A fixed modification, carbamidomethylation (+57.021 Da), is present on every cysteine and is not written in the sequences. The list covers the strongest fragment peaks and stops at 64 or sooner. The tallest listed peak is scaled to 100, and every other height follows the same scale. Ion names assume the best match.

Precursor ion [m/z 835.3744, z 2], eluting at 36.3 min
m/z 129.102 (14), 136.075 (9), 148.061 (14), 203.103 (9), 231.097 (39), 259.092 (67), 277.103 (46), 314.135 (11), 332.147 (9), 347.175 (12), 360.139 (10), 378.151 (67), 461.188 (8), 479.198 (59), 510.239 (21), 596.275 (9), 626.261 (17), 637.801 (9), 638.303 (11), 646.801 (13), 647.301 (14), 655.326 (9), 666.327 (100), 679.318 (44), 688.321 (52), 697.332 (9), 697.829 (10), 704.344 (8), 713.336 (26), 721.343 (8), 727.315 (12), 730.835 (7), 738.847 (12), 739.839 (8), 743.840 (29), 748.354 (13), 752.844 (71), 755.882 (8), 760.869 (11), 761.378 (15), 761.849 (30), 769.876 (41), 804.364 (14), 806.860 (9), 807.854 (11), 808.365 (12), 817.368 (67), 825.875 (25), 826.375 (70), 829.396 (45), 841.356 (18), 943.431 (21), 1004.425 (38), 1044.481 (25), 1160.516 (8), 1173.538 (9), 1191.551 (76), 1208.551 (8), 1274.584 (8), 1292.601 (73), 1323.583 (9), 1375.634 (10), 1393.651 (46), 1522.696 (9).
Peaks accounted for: {"y1": 148.061, "y2": 277.103, "y3": 378.151, "y4": 479.198, "y5": 626.261, "y6": 727.315, "y7": 841.356, "y8": 1004.425, "y10": 1160.516, "y11": 1323.583, "b3": 347.175, "b4": 510.239, "b6": 666.327, "b7": 829.396, "b8": 943.431, "b9": 1044.481, "b10": 1191.551, "b10^2": 596.275, "b11": 1292.601, "b11^2": 646.801, "b12": 1393.651, "b12^2": 697.332, "b13": 1522.696, "b13^2": 761.849, "y2-H2O": 259.092, "y3-H2O": 360.139, "y4-H2O": 461.188, "b10-H2O": 1173.538, "b11-H2O": 1274.584, "b11-H2O^2": 637.801, "b12-H2O": 1375.634, "b12-H2O^2": 688.321, "b13-H2O^2": 752.844, "prec-H2O^2": 826.375, "int TT": 203.103, "int TE": 231.097, "int TTE-H2O": 314.135, "int TTE": 332.147, "imm. Y": 136.075, "b11-H2O^2 iso1": 638.303, "b11^2 iso1": 647.301, "b12^2 iso1": 697.829}
Putative peptide: KSMYGVYNTFTTEE 0.99
Modifications: none; Precursor error: +0.1 ppm; Bonds covered: 10 of 13; Residues the ladder does not order: K1-M3, G5-V6

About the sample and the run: Fragmented using HCD. Sample: chemically synthesised peptides.